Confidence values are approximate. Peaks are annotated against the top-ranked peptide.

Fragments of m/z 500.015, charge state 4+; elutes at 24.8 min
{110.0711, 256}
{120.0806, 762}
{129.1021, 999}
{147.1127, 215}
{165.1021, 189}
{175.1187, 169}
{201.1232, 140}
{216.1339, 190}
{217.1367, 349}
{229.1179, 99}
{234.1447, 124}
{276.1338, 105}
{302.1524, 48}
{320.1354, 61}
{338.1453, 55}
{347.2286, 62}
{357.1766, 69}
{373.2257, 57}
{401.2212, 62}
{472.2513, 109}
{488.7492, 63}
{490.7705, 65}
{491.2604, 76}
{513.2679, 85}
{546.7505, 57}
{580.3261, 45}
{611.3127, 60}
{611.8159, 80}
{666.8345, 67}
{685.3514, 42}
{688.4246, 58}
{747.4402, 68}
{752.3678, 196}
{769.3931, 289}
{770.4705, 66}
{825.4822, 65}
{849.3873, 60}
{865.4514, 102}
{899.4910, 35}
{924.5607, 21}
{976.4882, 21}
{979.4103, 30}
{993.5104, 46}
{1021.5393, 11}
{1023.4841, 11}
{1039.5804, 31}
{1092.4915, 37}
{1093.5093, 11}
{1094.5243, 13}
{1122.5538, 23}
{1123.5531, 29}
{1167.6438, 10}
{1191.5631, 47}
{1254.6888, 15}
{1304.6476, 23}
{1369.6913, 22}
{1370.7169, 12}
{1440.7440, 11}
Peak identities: 110.0711 imm(H) | 129.1021 y1-H2O+ | 147.1127 y1+ | 216.1339 y2-H2O+ | 217.1367 a2+ | 234.1447 y2+ | 347.2286 y3+ | 513.2679 y14+++ | 685.3514 y12++ | 688.4246 y6+ | 769.3931 y14++ | 825.4822 y7+ | 924.5607 y8+ | 1039.5804 y9+ | 1167.6438 y10+ | 1369.6913 y12+ | 1440.7440 y13+
Ranked matches:
1. MISKPADSQDVHELVLSK	99%
Formula: C86H145N23O29S
Bond coverage: 11 of 17
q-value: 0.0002
From protein: Structural maintenance of chromosomes flexible hinge domain-containing protein 1 (SMCHD1, A6NHR9)
Taxon: Homo sapiens
Precursor neutral mass: 1996.031 Da

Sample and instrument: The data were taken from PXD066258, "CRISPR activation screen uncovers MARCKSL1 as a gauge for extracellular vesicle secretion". The specimen is from Homo sapiens. The study asks how cells balance plasma membrane budding and late endosome fusion in extracellular vesicle release, following up a CRISPRa screen that identified MARCKSL1 as a regulator of CD63 surface display. These runs are gel bands from TurboID proximity biotinylation pull-downs used to find MARCKSL1 interaction partners in human cells. Digestion enzyme: trypsin. Fragmented by HCD.